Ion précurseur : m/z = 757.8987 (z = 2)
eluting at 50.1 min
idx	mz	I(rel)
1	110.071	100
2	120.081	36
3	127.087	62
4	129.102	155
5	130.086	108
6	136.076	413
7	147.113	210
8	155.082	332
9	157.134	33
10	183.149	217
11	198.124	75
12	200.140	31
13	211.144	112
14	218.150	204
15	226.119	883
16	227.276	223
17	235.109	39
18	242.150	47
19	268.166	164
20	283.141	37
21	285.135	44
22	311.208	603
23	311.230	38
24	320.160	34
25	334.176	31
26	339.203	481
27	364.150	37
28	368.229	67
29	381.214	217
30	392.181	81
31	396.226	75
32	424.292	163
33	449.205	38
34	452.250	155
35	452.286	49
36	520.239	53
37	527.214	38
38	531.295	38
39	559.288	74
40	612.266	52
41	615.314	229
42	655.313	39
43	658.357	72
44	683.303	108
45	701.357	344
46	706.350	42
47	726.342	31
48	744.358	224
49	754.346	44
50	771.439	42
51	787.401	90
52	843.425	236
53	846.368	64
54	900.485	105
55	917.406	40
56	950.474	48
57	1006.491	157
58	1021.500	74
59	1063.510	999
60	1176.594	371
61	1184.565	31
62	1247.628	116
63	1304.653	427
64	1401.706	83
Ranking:
1. LPGAIGYVEYAYAK 99%
Modifications: none | Elemental formula: C73H107N15O20 | Monoisotopic mass: 1513.7817 Da | Matched intensity: 85% | Neutral mass: 1513.783 Da | Order taken from the database: none
Assigned peaks:
mz,ion
127.087,int(PG-CO)
129.102,y1-H2O
130.086,y1-NH3
136.076,imm. Y
147.113,y1
155.082,int(PG)
183.149,a2
200.140,y2-H2O
211.144,b2
218.150,y2
226.119,int(PGA)
235.109,int(YA)
242.150,int(GAI)
268.166,b3
311.208,a4
320.160,int(GYV)
334.176,int(IGY)
339.203,b4
364.150,int(EYA)
381.214,y3
392.181,int(YVE)
396.226,int(PGAIG)
424.292,a5
449.205,int(GYVE)
452.250,y4
452.286,b5
527.214,int(EYAY)
559.288,int(PGAIGY)
615.314,y5
701.357,y13++
726.342,y6-H2O
744.358,y6
771.439,b8
843.425,y7
900.485,b9
1006.491,y8
1063.510,y9
1176.594,y10
1247.628,y11
1304.653,y12
1401.706,y13

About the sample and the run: For digestion, trypsin was used. Fragmentation: HCD.